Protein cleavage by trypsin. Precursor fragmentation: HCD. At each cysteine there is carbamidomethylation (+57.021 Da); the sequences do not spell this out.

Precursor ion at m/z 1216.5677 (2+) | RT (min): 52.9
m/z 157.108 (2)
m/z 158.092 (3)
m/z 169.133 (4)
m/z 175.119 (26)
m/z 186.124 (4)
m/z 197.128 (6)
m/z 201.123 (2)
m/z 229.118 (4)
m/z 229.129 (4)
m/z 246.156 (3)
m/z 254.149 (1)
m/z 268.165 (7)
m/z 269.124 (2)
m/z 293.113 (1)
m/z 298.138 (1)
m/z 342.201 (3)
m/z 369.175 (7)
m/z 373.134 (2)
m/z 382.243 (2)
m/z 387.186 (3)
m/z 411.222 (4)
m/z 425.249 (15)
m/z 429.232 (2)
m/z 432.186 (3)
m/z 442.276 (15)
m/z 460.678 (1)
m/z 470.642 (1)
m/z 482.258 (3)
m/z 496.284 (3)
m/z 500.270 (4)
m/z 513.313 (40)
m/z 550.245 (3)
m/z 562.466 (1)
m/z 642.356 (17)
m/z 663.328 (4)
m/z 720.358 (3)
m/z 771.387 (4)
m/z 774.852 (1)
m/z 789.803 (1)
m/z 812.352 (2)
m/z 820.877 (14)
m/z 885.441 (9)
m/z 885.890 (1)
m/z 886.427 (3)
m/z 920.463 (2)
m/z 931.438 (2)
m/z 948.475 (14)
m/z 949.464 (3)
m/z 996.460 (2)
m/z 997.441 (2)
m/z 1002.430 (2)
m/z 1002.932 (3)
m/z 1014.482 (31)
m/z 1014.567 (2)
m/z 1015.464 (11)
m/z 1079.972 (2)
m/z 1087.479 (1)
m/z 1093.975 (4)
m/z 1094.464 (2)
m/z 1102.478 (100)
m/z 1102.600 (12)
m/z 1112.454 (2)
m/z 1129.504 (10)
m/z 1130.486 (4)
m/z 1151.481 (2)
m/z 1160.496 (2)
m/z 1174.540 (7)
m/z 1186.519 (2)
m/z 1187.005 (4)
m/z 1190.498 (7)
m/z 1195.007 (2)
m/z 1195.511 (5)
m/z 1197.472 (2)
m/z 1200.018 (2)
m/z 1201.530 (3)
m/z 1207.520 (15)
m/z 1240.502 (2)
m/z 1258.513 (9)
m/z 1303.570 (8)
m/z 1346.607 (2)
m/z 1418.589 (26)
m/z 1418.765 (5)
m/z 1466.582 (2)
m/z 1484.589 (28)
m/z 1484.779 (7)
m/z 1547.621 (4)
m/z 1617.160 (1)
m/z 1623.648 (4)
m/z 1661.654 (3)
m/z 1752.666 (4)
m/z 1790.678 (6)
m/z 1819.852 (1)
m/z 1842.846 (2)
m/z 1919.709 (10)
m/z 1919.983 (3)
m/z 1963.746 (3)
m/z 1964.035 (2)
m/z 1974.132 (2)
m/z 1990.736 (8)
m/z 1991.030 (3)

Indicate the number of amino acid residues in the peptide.
It has 21 residues.

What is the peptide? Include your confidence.
LDLSAYERPEEDENEEAPVAR
Probability: 99%
Could also be: none close

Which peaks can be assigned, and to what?
y1 at 175.119, y2 at 246.156, y4 at 442.276, y5 at 513.313, y6 at 642.356, y8 at 885.441, y9 at 1014.482, y10 at 1129.504, y14^2 at 820.877, b2 at 229.118, b3 at 342.201, b4 at 429.232, b5 at 500.270, b6 at 663.328, b8 at 948.475, y1-H2O at 157.108, y1-NH3 at 158.092, y2-NH3 at 229.129, y4-NH3 at 425.249, y5-NH3 at 496.284, b4-H2O at 411.222, b5-H2O at 482.258, a2 at 201.123, APV internal at 268.165, EAP internal at 298.138, ENE internal at 373.134, DLSA internal at 387.186

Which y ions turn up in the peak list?
y1, y2, y4, y5, y6, y8, y9, y10 and y14.